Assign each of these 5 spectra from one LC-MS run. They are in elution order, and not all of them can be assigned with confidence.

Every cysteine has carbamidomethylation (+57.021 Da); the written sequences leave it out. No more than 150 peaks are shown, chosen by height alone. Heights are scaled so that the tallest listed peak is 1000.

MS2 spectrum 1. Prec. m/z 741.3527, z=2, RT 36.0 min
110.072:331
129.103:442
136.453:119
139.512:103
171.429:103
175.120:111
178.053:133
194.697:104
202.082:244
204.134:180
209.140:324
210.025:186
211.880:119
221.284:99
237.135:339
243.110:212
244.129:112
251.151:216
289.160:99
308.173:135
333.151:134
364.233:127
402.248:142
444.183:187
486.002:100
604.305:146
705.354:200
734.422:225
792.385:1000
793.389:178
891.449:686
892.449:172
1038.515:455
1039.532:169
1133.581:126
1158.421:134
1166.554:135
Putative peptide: SNNQFVSTSDINR
Estimated confidence: 0.99
Competing matches: none
Formula: C60H96N20O24 | Precursor mass error: +0.1 ppm | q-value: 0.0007 | Residues whose order the peaks leave open: S1-N2, N3-Q4, S9-D10
Interpreted peaks: {"175.120": "y1", "289.160": "y2", "402.248": "y3", "604.305": "y5", "705.354": "y6", "792.385": "y7", "891.449": "y8", "1038.515": "y9", "202.082": "b2", "444.183": "b4", "243.110": "NQ internal", "793.389": "y7 iso1", "892.449": "y8 iso1"}

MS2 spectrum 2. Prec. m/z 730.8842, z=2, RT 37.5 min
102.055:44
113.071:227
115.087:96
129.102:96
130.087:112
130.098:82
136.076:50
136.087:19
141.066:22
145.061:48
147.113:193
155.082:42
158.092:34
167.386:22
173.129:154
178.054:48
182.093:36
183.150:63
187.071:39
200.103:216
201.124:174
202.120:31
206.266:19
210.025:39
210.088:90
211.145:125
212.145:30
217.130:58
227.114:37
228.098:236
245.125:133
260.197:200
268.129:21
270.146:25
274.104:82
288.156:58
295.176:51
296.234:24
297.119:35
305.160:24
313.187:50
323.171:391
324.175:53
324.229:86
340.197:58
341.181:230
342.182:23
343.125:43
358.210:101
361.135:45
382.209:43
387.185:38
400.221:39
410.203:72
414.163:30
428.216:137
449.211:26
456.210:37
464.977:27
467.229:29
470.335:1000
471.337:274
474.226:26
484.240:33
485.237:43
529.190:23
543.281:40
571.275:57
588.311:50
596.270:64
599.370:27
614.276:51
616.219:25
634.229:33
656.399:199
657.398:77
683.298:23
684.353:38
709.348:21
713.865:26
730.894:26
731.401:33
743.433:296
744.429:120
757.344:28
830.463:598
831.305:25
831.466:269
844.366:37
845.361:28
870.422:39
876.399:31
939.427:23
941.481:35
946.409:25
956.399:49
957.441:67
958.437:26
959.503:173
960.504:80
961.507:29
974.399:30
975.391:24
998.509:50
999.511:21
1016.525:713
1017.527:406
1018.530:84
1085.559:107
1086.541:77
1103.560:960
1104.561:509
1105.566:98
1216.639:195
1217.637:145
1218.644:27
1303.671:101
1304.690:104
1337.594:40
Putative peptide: RSLSGESSGEPLIK via the M+1 peak
Estimated confidence: 0.90
Competing matches: none
Formula: C61H106N18O23 | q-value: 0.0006 | Residues whose order the peaks leave open: P11-L12
Interpreted peaks: {"147.113": "y1", "260.197": "y2", "470.335": "y4", "599.370": "y5", "656.399": "y6", "743.433": "y7", "830.463": "y8", "959.503": "y9", "1016.525": "y10", "1103.560": "y11", "1216.639": "y12", "1303.671": "y13", "129.102": "y1-H2O", "130.087": "y1-NH3", "998.509": "y10-H2O", "1085.559": "y11-H2O", "1086.541": "y11-NH3", "543.281": "y11-H2O++", "227.114": "b2-NH3", "340.197": "b3-NH3", "145.061": "SG internal", "173.129": "SL-CO internal", "183.150": "PL-CO internal", "187.071": "GE internal", "201.124": "SL internal", "211.145": "PL internal", "270.146": "SLS-H2O internal", "274.104": "SGE internal", "288.156": "SLS internal", "324.229": "PLI internal", "361.135": "SGES internal", "387.185": "LSGE internal", "102.055": "immonium E", "471.337": "y4 iso1", "657.398": "y6 iso1", "831.466": "y8 iso1", "960.504": "y9 iso1", "961.507": "y9 iso2", "999.511": "y10-H2O iso1", "1017.527": "y10 iso1", "1018.530": "y10 iso2", "1104.561": "y11 iso1", "1105.566": "y11 iso2", "1217.637": "y12 iso1", "1218.644": "y12 iso2"}

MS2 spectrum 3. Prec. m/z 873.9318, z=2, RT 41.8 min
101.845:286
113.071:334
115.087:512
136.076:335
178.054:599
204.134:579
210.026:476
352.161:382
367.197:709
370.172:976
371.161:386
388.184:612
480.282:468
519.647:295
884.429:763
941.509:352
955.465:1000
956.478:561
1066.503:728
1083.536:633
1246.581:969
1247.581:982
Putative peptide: ETRIYQASTSELYGK via the M+1 peak
Estimated confidence: 0.50
Competing matches: ETRIYQ[Deamidated]ASTSELYGK 0.35
Deamidation and a 13C precursor both add about 1 Da.
Interpreted peaks under the best match: {"204.134": "y2", "367.197": "y3", "480.282": "y4", "884.429": "y8", "955.465": "y9", "1083.536": "y10", "1246.581": "y11", "1066.503": "y10-NH3", "370.172": "b3-NH3", "388.184": "QAST internal", "136.076": "immonium Y", "1247.581": "y11 iso1"}

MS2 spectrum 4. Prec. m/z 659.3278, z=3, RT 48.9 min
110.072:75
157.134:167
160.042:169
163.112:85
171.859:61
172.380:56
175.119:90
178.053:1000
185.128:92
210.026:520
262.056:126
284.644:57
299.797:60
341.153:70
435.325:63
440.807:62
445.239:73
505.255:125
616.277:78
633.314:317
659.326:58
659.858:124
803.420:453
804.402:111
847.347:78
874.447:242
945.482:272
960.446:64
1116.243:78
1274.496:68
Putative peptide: ALDGARDM[Oxidation]LAAAGLQCVAR via the M+1 peak
Estimated confidence: 0.90
Competing matches: none
Formula: C80H139N27O27S2 | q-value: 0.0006 | Residues whose order the peaks leave open: A1-L2, D3-A11, G13-L14, C16-A18
Interpreted peaks: {"175.119": "y1", "505.255": "y4", "633.314": "y5", "803.420": "y7", "874.447": "y8", "185.128": "b2", "157.134": "a2"}

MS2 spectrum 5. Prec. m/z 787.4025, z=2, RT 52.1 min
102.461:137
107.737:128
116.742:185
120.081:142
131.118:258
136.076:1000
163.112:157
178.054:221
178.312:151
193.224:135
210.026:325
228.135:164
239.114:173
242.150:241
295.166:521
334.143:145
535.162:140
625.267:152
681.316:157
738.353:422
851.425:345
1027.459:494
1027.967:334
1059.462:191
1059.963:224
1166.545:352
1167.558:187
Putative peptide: THR[Deamidated]DNLLNSNLYI
Estimated confidence: 0.85
Competing matches: THRDN[Deamidated]LLNSNLYI 0.15
Same sequence; the site is what is uncertain.
Formula: C68H108N20O23 | Precursor mass error: +0.5 ppm | Residues whose order the peaks leave open: T1-H2, R3-N5, N8-N10, Y12-I13
Interpreted peaks under the best match: {"295.166": "y2", "239.114": "b2", "625.267": "b5", "738.353": "b6", "851.425": "b7", "1166.545": "b10", "228.135": "NL internal", "136.076": "immonium Y", "1167.558": "b10 iso1"}

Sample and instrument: Protein digestion was performed with trypsin. Spectra from Q Exactive, fragmentation method HCD.